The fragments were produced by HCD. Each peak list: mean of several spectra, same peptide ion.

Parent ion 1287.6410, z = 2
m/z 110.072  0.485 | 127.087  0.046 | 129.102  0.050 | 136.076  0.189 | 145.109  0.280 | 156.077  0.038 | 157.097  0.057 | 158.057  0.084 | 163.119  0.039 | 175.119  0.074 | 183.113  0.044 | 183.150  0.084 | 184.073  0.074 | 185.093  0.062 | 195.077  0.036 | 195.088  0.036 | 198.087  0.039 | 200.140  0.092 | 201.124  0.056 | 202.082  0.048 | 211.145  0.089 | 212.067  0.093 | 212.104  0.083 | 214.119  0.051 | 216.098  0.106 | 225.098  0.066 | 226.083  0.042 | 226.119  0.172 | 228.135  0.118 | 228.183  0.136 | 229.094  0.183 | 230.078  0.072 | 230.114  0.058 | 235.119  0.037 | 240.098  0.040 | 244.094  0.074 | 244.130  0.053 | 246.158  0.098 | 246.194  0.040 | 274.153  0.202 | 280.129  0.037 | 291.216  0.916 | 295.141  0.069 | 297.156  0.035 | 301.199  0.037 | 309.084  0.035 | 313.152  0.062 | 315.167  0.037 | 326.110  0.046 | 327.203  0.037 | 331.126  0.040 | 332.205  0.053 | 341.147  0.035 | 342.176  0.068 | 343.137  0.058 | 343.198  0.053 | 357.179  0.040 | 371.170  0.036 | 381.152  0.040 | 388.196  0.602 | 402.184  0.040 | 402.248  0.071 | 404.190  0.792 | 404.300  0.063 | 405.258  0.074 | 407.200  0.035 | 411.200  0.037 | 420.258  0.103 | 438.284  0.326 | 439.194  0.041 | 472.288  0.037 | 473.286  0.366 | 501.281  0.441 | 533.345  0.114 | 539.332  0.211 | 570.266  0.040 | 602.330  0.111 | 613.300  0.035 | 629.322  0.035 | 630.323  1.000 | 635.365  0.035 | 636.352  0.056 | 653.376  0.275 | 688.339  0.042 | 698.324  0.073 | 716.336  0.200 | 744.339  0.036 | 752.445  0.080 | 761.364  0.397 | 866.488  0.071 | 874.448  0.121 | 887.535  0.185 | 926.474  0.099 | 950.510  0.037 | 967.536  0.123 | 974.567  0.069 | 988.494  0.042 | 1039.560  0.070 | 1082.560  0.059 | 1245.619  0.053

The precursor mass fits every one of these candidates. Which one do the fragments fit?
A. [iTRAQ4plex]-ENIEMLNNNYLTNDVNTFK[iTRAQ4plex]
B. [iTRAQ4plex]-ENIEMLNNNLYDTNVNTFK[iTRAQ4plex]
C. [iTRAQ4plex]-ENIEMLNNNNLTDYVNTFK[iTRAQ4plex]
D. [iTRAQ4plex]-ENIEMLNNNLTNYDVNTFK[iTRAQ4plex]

B fits best.

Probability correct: 0.99
Annotated peaks: 291.22 is y1; 438.28 is y2; 539.33 is y3; 653.38 is y4; 752.45 is y5; 866.49 is y6; 967.54 is y7; 1082.56 is y8; 1245.62 is y9; 274.15 is b1; 388.20 is b2; 501.28 is b3; 630.32 is b4; 761.36 is b5; 874.45 is b6; 988.49 is b7; 635.37 is y4-18; 636.35 is y4-17; 950.51 is y7-17; 371.17 is b2-17; 613.30 is b4-17; 744.34 is b5-17; 246.16 is a1; 473.29 is a3; 602.33 is a4; 198.09 is internal TN-18; 200.14 is internal NI-28; 214.12 is internal NV; 216.10 is internal TN; 228.14 is internal NI; 229.09 is internal NN; 297.16 is internal TNV-18; 315.17 is internal TNV; 331.13 is internal DTN; 342.18 is internal LNN; 343.14 is internal NNN; 357.18 is internal NIE; 136.08 is immonium Y; 145.11 is whole tag